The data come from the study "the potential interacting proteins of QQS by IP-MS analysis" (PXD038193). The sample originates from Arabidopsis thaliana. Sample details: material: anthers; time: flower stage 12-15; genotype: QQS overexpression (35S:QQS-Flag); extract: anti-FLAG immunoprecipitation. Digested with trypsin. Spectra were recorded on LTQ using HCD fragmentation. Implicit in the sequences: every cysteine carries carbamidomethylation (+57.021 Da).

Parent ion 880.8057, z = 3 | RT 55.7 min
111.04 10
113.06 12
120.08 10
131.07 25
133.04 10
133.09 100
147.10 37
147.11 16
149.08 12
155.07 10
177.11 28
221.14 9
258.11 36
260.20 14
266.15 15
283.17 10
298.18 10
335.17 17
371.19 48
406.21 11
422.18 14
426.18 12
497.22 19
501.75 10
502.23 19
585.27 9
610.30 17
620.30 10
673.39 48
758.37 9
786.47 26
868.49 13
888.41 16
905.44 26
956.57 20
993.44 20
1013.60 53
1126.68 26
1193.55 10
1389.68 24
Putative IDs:
1. LVSNNTEFPPACAIIGGILGQEVIK 0.90
Elemental formula: C118H194N30O36S | Monoisotopic mass: 2639.3993 Da | Intensity explained: 42% | Bonds covered: 9 of 24 | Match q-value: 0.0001 | Precursor neutral mass: 2639.395 Da
Peak labels:
111.04 10 unknown
113.06 12 unknown
120.08 10 imm F
131.07 25 unknown
133.04 10 imm C(cam)
133.09 100 unknown
147.10 37 unknown
147.11 16 y1
149.08 12 unknown
155.07 10 unknown
177.11 28 unknown
221.14 9 unknown
258.11 36 unknown
260.20 14 y2
266.15 15 internal PPA
283.17 10 unknown
298.18 10 unknown
335.17 17 unknown
371.19 48 unknown
406.21 11 unknown
422.18 14 unknown
426.18 12 internal PPAC
497.22 19 internal PPACA
501.75 10 unknown
502.23 19 unknown
585.27 9 unknown
610.30 17 internal PPACAI
620.30 10 unknown
673.39 48 y6
758.37 9 b7
786.47 26 y7
868.49 13 y17^2
888.41 16 b8-NH3
905.44 26 b8
956.57 20 y9
993.44 20 unknown
1013.60 53 y10
1126.68 26 y11
1193.55 10 unknown
1389.68 24 unknown